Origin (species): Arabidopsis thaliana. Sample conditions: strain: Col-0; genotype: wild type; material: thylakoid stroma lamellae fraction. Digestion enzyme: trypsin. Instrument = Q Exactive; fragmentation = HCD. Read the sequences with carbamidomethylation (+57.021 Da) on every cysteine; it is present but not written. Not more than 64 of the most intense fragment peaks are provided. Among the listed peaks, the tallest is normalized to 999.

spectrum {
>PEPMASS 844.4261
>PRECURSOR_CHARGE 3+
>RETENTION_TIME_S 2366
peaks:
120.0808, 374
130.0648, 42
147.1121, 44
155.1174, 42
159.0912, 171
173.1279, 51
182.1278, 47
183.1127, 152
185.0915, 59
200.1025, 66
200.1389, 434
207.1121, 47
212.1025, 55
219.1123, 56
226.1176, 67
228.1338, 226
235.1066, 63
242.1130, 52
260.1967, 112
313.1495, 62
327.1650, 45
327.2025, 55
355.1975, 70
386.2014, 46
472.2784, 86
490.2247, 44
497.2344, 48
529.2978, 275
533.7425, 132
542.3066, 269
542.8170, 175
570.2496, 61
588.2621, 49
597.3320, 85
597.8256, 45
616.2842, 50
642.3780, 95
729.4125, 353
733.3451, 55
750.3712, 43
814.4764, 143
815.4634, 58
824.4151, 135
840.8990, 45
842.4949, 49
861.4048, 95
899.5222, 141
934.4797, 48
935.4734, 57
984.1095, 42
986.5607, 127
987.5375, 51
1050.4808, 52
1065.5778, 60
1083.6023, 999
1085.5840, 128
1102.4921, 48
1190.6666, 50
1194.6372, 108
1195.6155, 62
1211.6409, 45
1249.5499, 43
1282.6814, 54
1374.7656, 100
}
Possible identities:
  NLN(+0.98)GSTPQTTSFAQPSGISLGPDLK	90%
Mods: deamidation on N3
Bonds covered: 15 of 24
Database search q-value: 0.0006
Precursor neutral mass: 2530.256 Da
Fragment ions: 1083.6023 is y11+; 200.1389 is a2+; 120.0808 is Imm-F; 729.4125 is y7+; 529.2978 is y5+; 542.3066 is y11++; 228.1338 is b2+; 899.5222 is y9+; 986.5607 is y10+; 260.1967 is y2+; 1194.6372 is y12-NH3+; 642.3780 is y6+; 472.2784 is y4+; 597.3320 is y12-H2O++; 355.1975 is int(PSGI); 226.1176 is int(PQ); 200.1025 is int(AQ); 235.1066 is int(SF); 313.1495 is int(QPS); 570.2496 is b6-H2O+; 1065.5778 is y11-H2O+; 185.0915 is int(PS); 219.1123 is int(FA); 1282.6814 is y13+; 242.1130 is int(PSG); 842.4949 is y8+; 588.2621 is b6+; 1102.4921 is b11+; 207.1121 is int(SF-CO); 327.1650 is int(TPQ); 597.8256 is y12-NH3++; 1211.6409 is y12+; 147.1121 is y1+; 1249.5499 is b12+